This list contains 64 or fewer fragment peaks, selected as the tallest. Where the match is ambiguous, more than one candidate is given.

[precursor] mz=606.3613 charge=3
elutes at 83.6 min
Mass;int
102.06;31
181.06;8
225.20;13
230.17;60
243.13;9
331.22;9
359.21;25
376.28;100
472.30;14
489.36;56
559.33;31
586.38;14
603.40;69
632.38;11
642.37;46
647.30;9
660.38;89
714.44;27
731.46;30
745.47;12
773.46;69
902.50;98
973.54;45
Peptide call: (+229.16)-ELSTLEALQNLK(+229.16) [secure, 99%]
Formula: C75[13C]8H143N17[15N]2O25
Calculated mass: 1816.0712 Da
Error: -5.0 ppm
Matched intensity: 97%
Bond coverage: 11 of 11
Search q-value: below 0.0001
From protein: Acidic leucine-rich nuclear phosphoprotein 32 family member E (anp32e, Q6NUW5)
Position in protein: 102-113
Taxon: Danio rerio
Precursor neutral mass: 1816.062 Da
What each peak is: 102.06: immonium E, 230.17: cleaved tag, 243.13: internal LE, 331.22: a1, 359.21: b1, 376.28: y1, 472.30: b2, 489.36: y2, 559.33: b3, 586.38: y3-NH3, 603.40: y3, 632.38: a4, 642.37: b4-H2O, 660.38: b4, 714.44: y4-NH3, 731.46: y4, 745.47: a5, 773.46: b5, 902.50: b6, 973.54: b7

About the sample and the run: The sample analysed here came from Danio rerio. Recorded for this sample: material: testis; time: 21 days exposure. Proteolytic enzyme: trypsin. Tandem mass spectra were obtained on Q Exactive.